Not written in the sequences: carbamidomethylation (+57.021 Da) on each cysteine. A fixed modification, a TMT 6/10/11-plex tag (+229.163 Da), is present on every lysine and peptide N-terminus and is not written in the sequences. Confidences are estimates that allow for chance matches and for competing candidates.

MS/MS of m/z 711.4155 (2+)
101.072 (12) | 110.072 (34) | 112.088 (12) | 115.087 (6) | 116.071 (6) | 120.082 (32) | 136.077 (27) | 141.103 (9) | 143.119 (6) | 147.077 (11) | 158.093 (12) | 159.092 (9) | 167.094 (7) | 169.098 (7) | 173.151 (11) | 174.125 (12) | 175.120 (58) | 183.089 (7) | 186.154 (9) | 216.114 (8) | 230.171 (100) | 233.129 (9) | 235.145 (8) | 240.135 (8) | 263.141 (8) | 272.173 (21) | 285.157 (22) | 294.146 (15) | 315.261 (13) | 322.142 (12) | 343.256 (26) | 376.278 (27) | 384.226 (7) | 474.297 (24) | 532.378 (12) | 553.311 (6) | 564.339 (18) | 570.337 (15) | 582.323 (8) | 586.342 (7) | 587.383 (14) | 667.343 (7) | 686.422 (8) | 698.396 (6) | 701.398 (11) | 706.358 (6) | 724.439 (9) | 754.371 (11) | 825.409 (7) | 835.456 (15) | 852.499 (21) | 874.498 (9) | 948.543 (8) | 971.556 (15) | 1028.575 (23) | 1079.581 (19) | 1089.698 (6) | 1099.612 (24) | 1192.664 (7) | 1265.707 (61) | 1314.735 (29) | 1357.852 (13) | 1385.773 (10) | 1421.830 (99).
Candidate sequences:
1) IMIHQPLGGAR [firm]
Modified residues: only the fixed ones | Formula: C60[13C]4H109N18[15N]O15S | Calculated monoisotopic mass: 1420.8176 Da | Precursor mass error: -0.8 ppm | Intensity explained: 46% | Bonds covered: 6 of 10 | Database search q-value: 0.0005 | Organism: Cupriavidus necator | Order taken from the database: P6-A10
Assigned peaks: 175.12 [y(1)] | 570.34 [y(6)] | 698.40 [y(7)] | 835.46 [y(8)] | 948.54 [y(9)] | 1079.58 [y(10)] | 343.26 [b(1)] | 474.30 [b(2)] | 587.38 [b(3)] | 724.44 [b(4)] | 852.50 [b(5)] | 158.09 [y(1)-17] | 553.31 [y(6)-17] | 315.26 [a(1)] | 1421.83 [precursor] | 101.07 [imm(Q)] | 110.07 [imm(H)] | 112.09 [imm(R-17)] | 230.17 [tag ion]

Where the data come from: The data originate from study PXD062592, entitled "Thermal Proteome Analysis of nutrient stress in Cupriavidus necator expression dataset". Sample from Cupriavidus necator H16. Conditions of this sample: strain: H16; material: cells. The peptides come from proteins digested with trypsin. MS instrument: Q Exactive. Multiply charged fragments may be listed at their singly charged m/z, since the data were charge-deconvoluted.